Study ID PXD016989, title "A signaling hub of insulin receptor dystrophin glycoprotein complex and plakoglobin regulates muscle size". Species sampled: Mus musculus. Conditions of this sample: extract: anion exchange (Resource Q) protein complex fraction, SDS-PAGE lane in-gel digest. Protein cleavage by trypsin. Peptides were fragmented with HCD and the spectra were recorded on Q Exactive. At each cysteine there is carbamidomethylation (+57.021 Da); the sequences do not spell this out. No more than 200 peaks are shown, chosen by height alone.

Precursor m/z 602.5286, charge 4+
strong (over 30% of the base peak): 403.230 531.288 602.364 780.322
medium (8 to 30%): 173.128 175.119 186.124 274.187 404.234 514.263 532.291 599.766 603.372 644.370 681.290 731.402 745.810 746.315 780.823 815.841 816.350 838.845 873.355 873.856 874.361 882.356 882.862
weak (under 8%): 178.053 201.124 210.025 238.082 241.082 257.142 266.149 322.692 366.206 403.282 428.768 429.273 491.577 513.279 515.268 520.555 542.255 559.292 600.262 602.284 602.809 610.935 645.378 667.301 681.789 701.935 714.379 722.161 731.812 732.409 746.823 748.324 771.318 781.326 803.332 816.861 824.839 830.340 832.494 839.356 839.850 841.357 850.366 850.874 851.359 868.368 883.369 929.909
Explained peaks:
175.119,y1 +R
274.187,y2 +V
403.230,y3 +E
531.288,y4 +Q
266.149,y4++
644.370,y5 +L
322.692,y5++
731.402,y6 +S
366.206,y6++
186.124,b2 +GK
542.255,b9++
599.766,b10++ +D
681.290,b11++ +Y
745.810,b12++ +E
803.332,b13++ +S(fo)
838.845,b14++ +A
882.356,b15++ +S
513.279,y4-H2O
514.263,y4-NH3
257.142,y4-H2O++
714.379,y6-NH3
830.340,b14-NH3++
873.355,b15-H2O++
929.909,b16-H2O++
173.128,internal SL-CO
201.124,internal SL
404.234,y3 M+1
515.268,y4-NH3 M+1
532.291,y4 M+1
600.262,b10++ M+1
645.378,y5 M+1
681.789,b11++ M+1
732.409,y6 M+1
746.315,b12++ M+1
746.823,b12++ M+2
873.856,b15-H2O++ M+1
874.361,b15-H2O++ M+2
882.862,b15++ M+1
883.369,b15++ M+2
Sequence: GKEEM(ox)LNQHDYES(fo)ASLQEVR
Probability correct: 85%
Lower-ranked matches: GKEEMLNQH(ox)DYES(fo)ASLQEVR (5%)
Positional isomers that this scan does not fully resolve.
Molecular formula: C99H155N29O39S; Monoisotopic mass: 2406.0758 Da; Backbone bonds with an ion: 12 of 19; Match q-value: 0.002; Organism: Mus musculus